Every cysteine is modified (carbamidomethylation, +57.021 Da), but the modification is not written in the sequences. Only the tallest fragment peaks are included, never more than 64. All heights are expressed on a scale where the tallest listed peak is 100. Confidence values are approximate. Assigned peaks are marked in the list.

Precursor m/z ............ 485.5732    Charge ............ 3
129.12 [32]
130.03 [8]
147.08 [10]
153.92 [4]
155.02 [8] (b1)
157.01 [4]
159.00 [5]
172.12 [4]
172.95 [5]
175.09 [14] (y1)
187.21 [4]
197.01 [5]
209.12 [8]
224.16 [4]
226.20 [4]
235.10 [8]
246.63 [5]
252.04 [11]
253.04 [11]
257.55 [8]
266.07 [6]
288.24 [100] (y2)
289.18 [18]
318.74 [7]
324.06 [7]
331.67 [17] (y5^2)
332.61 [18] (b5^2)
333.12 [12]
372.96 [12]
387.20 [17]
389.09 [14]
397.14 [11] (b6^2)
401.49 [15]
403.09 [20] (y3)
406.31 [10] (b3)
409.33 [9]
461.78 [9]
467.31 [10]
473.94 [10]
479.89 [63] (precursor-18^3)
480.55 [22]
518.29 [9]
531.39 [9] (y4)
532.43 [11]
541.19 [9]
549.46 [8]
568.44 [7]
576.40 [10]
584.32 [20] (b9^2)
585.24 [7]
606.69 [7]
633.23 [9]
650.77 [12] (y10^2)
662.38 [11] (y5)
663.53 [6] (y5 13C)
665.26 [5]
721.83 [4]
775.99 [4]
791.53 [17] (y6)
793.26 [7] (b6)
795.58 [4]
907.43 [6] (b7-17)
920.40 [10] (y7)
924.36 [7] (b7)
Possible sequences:
* [Delta:H(2)C(2)]-KNHEEEMKDLR - 0.75

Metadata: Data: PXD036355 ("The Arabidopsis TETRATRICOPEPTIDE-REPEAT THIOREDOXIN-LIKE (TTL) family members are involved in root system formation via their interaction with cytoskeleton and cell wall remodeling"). organism=Arabidopsis thaliana. Experimental condition: material: seedlings (2-week-old); extract: anti-GFP immunoprecipitate. Proteolytic enzyme: trypsin. Instrument: Orbitrap Fusion. Fragments were measured at unit resolution, so match them within 0.5 m/z.